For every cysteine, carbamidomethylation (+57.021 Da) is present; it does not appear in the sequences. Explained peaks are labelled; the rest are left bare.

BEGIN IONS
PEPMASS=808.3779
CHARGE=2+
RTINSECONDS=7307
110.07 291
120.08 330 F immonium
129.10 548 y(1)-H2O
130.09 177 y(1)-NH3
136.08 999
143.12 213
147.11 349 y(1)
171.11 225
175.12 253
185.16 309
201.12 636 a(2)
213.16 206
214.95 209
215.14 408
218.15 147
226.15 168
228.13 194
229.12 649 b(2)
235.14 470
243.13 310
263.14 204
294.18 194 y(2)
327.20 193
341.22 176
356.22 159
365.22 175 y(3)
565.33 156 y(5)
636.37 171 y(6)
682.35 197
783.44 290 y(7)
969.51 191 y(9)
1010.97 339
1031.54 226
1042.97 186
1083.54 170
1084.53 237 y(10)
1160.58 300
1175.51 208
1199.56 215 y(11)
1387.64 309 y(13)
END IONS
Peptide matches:
- VESTDDGEFASLAFK [near certain]
Molecular formula: C71H106N16O27
Calculated mass: 1614.7413 Da
Bond coverage: 10 of 14
Peptide ends: one end was not made by the enzyme
Order taken from the database: V1-E2, S3-T4, G7-E8, S11-L12

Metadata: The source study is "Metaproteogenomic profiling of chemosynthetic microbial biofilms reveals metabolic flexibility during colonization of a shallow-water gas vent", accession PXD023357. Sample conditions: organism: microbial mat metagenome (Epsilon- and Gammaproteobacteria); material: filamentous microbial biofilm; setting: shallow-water marine gas vent, about 3 m depth; extract: total protein, Laemmli buffer and urea, in-gel trypsin digest; method: label-free nanoLC-MS/MS, C18, Q Exactive HF, data-dependent acquisition. Peptides were generated by digestion with trypsin.